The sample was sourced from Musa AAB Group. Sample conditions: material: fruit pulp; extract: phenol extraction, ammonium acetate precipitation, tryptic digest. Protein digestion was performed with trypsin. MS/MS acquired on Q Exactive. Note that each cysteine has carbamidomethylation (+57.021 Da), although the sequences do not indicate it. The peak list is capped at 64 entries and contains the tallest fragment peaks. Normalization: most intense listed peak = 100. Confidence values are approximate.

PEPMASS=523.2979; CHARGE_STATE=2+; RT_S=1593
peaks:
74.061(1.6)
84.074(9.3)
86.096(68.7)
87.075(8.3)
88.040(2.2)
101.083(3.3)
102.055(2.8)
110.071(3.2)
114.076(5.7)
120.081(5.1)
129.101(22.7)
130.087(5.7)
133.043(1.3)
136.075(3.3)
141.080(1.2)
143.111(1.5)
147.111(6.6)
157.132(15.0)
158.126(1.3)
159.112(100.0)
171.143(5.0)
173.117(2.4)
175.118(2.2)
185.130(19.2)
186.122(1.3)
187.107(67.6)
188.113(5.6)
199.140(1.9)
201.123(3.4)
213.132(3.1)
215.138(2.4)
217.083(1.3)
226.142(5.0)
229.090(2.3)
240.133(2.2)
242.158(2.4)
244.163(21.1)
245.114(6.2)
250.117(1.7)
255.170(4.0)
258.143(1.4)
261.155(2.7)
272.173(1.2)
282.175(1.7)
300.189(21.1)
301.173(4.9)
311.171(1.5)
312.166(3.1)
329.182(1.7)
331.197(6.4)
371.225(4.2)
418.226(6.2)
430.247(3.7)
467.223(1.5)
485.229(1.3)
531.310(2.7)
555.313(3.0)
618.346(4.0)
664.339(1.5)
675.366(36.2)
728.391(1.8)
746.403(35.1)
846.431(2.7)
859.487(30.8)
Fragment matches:
147.11 → y1 +K
244.16 → y2 +P
331.20 → y3 +S
418.23 → y4 +S
531.31 → y5 +I
618.35 → y6 +S
675.37 → y7 +G
746.40 → y8 +A
859.49 → y9 +L
430.25 → y9^2
187.11 → b2 +SV
300.19 → b3 +L
371.23 → b4 +A
129.10 → y1-H2O
130.09 → y1-NH3
329.18 → y7-H2O^2
728.39 → y8-H2O
159.11 → a2
157.13 → internal LA-CO
185.13 → internal LA
201.12 → internal SI
240.13 → internal GSI-H2O
258.14 → internal GSI
86.10 → L/I immonium
188.11 → b2+i
Candidates, best first:
- SVLAGSISSPK (0.99)
Mods: none
Intensity explained: 81%
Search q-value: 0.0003
Observed mass: 1044.581 Da